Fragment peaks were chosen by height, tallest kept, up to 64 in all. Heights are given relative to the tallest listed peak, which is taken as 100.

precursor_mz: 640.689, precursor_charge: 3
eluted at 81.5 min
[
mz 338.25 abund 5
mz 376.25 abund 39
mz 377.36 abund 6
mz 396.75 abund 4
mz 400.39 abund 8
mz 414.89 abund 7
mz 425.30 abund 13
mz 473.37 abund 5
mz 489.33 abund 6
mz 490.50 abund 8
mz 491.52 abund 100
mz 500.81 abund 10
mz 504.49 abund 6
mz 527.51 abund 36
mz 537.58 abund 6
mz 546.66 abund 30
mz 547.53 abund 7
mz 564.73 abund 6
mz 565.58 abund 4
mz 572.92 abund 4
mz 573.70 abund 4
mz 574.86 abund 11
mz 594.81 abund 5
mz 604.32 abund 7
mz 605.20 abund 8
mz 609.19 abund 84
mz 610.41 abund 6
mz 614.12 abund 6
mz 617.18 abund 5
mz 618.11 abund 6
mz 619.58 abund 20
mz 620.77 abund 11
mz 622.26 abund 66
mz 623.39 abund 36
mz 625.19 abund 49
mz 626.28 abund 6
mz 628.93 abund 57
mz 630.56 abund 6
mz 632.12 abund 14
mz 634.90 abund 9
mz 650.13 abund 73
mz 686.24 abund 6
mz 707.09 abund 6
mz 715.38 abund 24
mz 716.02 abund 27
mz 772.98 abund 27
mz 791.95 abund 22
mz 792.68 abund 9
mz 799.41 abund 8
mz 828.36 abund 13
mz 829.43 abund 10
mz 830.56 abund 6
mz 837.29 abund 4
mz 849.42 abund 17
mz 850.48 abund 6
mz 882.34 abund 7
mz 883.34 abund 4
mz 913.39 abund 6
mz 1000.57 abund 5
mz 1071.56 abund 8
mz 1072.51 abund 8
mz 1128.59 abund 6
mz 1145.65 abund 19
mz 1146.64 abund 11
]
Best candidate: [TMT6plex]-DIDILNSAGK[Acetyl]MDK[TMT6plex]
How sure: very high, 99%
Other candidates: none close
Theoretical neutral mass: 1919.0440 Da
Backbone bonds with an ion: 9 of 12
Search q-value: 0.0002
From protein: SWI/SNF-related matrix-associated actin-dependent regulator of chromatin subfamily A member 5 (SMARCA5, O60264)
Position in protein: 431-443
Neutral mass: 1919.045 Da
Order not shown by the fragments: D1-I4
Peak annotations: b10++ 650.13, y3 622.26, y1 376.25, b8-H2O++ 527.51, b12++ 772.98, b11++ 715.38, y5 849.42, y5++ 425.30, b7++ 500.81, prec-H2O+++ 634.90, b8 1071.56, y3-NH3 605.20, b5 799.41, y3-H2O 604.32, b9++ 564.73, b6 913.39, b9 1128.59, y1 M+1 377.36, b4 686.24, y5 M+1 850.48, b7 1000.57, y4++ 396.75

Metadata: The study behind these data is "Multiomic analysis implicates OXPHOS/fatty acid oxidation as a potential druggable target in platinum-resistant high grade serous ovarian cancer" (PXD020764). Species: Homo sapiens. Experimental condition: material: cells; health: high grade serous ovarian cancer; extract: acetyl-lysine peptide enrichment (acetylome); multiplexed conditions: cell line pairs (platinum-sensitive and resistant), carboplatin 8 h, 24 h or vehicle, plus bridge channel. The digesting enzyme was trypsin. Precursors were fragmented using CID; instrument: Orbitrap Fusion. Fragment tolerance: 0.5 m/z.